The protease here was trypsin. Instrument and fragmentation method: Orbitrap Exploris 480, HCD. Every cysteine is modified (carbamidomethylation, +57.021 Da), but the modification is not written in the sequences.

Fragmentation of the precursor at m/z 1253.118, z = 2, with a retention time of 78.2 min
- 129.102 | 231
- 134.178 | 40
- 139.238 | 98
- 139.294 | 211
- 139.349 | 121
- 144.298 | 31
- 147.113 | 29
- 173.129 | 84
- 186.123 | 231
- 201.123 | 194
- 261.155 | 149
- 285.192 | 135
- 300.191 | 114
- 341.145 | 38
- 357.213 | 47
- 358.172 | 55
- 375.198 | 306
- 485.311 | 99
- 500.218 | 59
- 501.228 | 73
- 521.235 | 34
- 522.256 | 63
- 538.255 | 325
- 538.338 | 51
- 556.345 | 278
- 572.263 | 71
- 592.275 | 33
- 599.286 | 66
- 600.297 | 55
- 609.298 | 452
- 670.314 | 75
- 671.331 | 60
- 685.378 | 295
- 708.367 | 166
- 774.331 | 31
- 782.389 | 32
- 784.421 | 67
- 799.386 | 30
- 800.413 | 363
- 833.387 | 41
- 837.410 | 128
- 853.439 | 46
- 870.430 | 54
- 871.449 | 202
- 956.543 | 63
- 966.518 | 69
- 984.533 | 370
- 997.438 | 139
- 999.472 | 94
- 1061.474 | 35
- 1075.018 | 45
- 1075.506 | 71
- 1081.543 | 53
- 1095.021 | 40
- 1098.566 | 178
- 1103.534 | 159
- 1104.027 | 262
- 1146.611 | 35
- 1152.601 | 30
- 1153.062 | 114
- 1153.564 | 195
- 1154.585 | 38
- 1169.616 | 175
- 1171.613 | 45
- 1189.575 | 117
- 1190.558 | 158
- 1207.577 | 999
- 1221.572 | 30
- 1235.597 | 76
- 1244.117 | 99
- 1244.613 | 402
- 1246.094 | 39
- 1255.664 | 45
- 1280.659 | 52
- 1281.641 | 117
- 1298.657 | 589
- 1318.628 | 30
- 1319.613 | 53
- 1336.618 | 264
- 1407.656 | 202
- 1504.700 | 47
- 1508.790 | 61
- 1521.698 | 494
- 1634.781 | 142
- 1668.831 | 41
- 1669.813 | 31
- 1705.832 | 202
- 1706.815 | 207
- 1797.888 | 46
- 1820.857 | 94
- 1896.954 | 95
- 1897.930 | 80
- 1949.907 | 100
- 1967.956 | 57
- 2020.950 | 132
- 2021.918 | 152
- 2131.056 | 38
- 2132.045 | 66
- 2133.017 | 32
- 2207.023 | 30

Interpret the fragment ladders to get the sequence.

The 2+ precursor ion, m/z 1253.118, has neutral mass 2504.221 Da.

Stepping through the y ions from the C-terminus, beginning from water plus a proton (19.018):
y1 147.113: +128.095 = K
y2 261.155: +114.042 = N
y3 375.198: +114.043 = N
y4 538.255: +163.057 = Y
y5 609.298: +71.043 = A
y6 708.367: +99.069 = V
y7 837.410: +129.043 = E
y8 997.438: +160.028 = C(+57.02)
y10 1207.577: +210.139 = perhaps L/I + P (order unknown)
y11 1336.618: +129.041 = E
y12 1407.656: +71.038 = A
y13 1521.698: +114.042 = N
y14 1634.781: +113.083 = L/I
y15 1705.832: +71.051 = A
y16 1820.857: +115.025 = D
y17 1949.907: +129.050 = E
y18 2020.950: +71.043 = A
How far from the last y ion to MH+? 484.28 = unidentified residues

Starting from a proton (1.007), the b series reads from the N-terminus:
b2 201.123: +200.116 = perhaps L/I + S, or T + V (order unknown)
b3 300.191: +99.068 = V
b4 357.213: +57.022 = G
b5 485.311: +128.098 = K
b6 556.345: +71.034 = A
b7 685.378: +129.033 = E
b8 800.413: +115.035 = D
b9 871.449: +71.036 = A
b10 984.533: +113.084 = L/I
b11 1098.566: +114.033 = N
b12 1169.616: +71.050 = A
b13 1298.657: +129.041 = E
b15 1508.790: +210.133 = perhaps L/I + P (order unknown)
b16 1668.831: +160.041 = C(+57.02)
b17 1797.888: +129.057 = E
b18 1896.954: +99.066 = V
b20 2131.056: +234.102 = perhaps A + Y, or F + S, or H + P (order unknown)
Delta (MH+ - H2O - last b): 356.16 = unidentified residues

That gives <200.116>VGKAEDALNAE<210.133>CEVAYNNK; these steps do not settle the rest. Mass does not tell L from I, so L stands for either.

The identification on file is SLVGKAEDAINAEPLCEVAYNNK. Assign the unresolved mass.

200.116 Da is SL, whose residues add up to 200.116.
210.133 Da is PL, whose residues add up to 210.137.
Total: 2504.222 Da calculated, 2504.221 Da from the precursor.

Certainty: secure
Ion assignments:
- 129.102: y1-H2O+
- 147.113: y1+
- 173.129: a2+
- 186.123: int(GK)
- 201.123: b2+
- 261.155: y2+
- 285.192: int(VGK)
- 300.191: b3+
- 357.213: b4+
- 358.172: y3-NH3+
- 375.198: y3+
- 485.311: b5+
- 500.218: int(EPLC)
- 521.235: y4-NH3+
- 538.255: y4+
- 538.338: b6-H2O+
- 556.345: b6+
- 592.275: y5-NH3+
- 599.286: int(PLCEV)
- 609.298: y5+
- 685.378: b7+
- 708.367: y6+
- 800.413: b8+
- 837.410: y7+
- 853.439: b9-H2O+
- 871.449: b9+
- 956.543: a10+
- 966.518: b10-H2O+
- 984.533: b10+
- 997.438: y8+
- 1075.018: y19++
- 1081.543: b11-NH3+
- 1095.021: y20-NH3++
- 1098.566: b11+
- 1103.534: y20++
- 1104.027: y20++ isotope
- 1152.601: b12-NH3+
- 1153.062: y21++
- 1153.564: y21++ isotope
- 1169.616: b12+
- 1189.575: y10-H2O+
- 1190.558: y10-NH3+
- 1207.577: y10+
- 1244.117: prec-H2O++
- 1244.613: prec-NH3++
- 1280.659: b13-H2O+
- 1281.641: b13-NH3+
- 1298.657: b13+
- 1336.618: y11+
- 1407.656: y12+
- 1508.790: b15+
- 1521.698: y13+
- 1634.781: y14+
- 1668.831: b16+
- 1705.832: y15+
- 1797.888: b17+
- 1820.857: y16+
- 1896.954: b18+
- 1949.907: y17+
- 1967.956: b19+
- 2020.950: y18+
- 2131.056: b20+
- 2132.045: b20+ isotope